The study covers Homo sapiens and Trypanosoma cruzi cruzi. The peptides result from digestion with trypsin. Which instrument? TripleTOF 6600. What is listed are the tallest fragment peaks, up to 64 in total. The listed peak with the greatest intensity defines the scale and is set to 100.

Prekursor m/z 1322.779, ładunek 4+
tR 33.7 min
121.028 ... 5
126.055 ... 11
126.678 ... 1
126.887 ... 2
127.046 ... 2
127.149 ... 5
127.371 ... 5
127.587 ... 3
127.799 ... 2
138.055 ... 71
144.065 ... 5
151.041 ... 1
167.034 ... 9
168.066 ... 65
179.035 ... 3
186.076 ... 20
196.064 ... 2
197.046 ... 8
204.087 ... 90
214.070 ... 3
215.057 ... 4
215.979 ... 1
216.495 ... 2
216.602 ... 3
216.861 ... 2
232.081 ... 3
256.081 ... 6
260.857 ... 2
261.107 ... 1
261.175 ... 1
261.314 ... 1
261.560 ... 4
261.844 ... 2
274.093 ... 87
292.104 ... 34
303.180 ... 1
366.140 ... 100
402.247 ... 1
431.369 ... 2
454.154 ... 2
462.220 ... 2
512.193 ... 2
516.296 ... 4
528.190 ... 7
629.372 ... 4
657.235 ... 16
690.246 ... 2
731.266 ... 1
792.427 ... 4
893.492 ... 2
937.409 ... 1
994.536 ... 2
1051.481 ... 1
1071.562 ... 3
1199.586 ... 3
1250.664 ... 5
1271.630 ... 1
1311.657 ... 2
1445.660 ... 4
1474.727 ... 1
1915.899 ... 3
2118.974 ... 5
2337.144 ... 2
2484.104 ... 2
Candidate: QDQC[Carbamidomethyl]IYN[Glycan:HexNAc6Hex7Fuc1NeuAc3]TTYLNVQR
Probability correct: 90%
Mods: carbamidomethylation on C4 and an N-glycan of composition HexNAc6Hex7Fuc1NeuAc3 on N7
Chemical formula: C210H335N33O121S
Calculated monoisotopic mass: 5287.0796 Da
Explained intensity: 81%
Cleavages seen: 8 of 14
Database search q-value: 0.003
Protein: Alpha-1-acid glycoprotein 1 (ORM1, P02763)
Protein positions: 87-101
Species: Homo sapiens
Neutral mass: 5287.087 Da
Order taken from the database: Q1-I5, Y6-N7, Q14-R15
Fragment annotation: [(303.180, "y2+"), (402.247, "y3+"), (516.296, "y4+"), (629.372, "y5+"), (792.427, "y6+"), (893.492, "y7+"), (994.536, "y8+"), (1271.630, "y10+"), (138.055, "oxonium HexNAc fragment"), (144.065, "oxonium HexNAc fragment"), (168.066, "oxonium HexNAc-2H2O"), (186.076, "oxonium HexNAc-H2O"), (204.087, "oxonium HexNAc"), (274.093, "oxonium NeuAc-H2O"), (292.104, "oxonium NeuAc"), (366.140, "oxonium HexHexNAc"), (512.193, "oxonium HexHexNAcFuc"), (528.190, "oxonium Hex2HexNAc"), (657.235, "oxonium HexHexNAcNeuAc"), (1915.899, "Y0+"), (2118.974, "Y1+"), (2484.104, "Y3+")]